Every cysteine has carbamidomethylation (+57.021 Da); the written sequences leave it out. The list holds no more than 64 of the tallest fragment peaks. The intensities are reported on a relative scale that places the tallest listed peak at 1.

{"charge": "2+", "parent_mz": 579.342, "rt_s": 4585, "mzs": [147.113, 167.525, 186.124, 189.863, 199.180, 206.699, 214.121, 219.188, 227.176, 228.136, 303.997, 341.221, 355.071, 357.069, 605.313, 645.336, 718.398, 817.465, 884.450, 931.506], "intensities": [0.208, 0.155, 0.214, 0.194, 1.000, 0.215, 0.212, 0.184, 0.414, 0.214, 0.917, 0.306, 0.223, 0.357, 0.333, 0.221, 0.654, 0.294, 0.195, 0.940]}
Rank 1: LINVLSIEEK
Probability: 99%
Calculated mass: 1156.6703 Da
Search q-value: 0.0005
Protein: Leucine-rich PPR motif-containing protein, mitochondrial (lrpprc, A0A8N1TT16)
Organism: Danio rerio
Neutral mass: 1156.669 Da
Matched peaks:
199.180	a2+
931.506	y8+
718.398	y6+
227.176	b2+
605.313	y5+
341.221	b3+
817.465	y7+
228.136	int. IN
186.124	int. NV-CO
214.121	int. NV
147.113	y1+

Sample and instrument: Sampled organism(s): Danio rerio. The sample: material: photoreceptor outer segments (retina); genotype: bbs1 knockout; time: adult, 5 months; extract: sucrose gradient enriched outer segments. enzyme=trypsin. The measurements used Q Exactive HF as the mass spectrometer and HCD for fragmentation.